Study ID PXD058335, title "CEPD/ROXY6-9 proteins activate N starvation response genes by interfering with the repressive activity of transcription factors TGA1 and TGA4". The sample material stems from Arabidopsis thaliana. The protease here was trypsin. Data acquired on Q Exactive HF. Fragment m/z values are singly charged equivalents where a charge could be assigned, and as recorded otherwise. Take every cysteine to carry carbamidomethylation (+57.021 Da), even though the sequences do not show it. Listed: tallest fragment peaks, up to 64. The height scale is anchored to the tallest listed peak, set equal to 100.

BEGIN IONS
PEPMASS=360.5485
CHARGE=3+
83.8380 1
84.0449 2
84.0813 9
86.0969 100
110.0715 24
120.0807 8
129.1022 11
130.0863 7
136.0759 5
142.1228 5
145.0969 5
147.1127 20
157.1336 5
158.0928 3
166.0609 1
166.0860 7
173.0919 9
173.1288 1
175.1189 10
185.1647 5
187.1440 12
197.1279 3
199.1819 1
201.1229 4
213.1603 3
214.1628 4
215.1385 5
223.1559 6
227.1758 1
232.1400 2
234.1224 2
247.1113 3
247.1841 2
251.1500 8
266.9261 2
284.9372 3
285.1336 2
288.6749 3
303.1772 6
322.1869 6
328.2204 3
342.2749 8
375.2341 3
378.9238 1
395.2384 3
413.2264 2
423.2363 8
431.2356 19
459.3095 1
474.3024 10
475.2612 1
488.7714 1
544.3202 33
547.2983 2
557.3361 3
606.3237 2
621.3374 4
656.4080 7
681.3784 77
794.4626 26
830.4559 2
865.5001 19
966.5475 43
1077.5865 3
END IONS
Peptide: ITALHIQAGR [99%]
Formula: C47H82N16O13
Explained intensity: 72%
Precursor neutral mass: 1078.624 Da
Marked peaks: 175.12 y1 | 232.14 y2 | 303.18 y3 | 431.24 y4 | 544.32 y5 | 681.38 y6 | 794.46 y7 | 865.50 y8 | 966.55 y9 | 215.14 b2 | 158.09 y1-NH3 | 413.23 y4-H2O | 475.26 y9-NH3++ | 197.13 b2-H2O | 187.14 a2 | 145.10 TA-CO internal | 173.09 TA internal | 223.16 LH-CO internal | 251.15 LH internal | 322.19 ALH internal | 423.24 TALH internal | 84.04 immonium Q-NH3 | 86.10 immonium L/I | 110.07 immonium H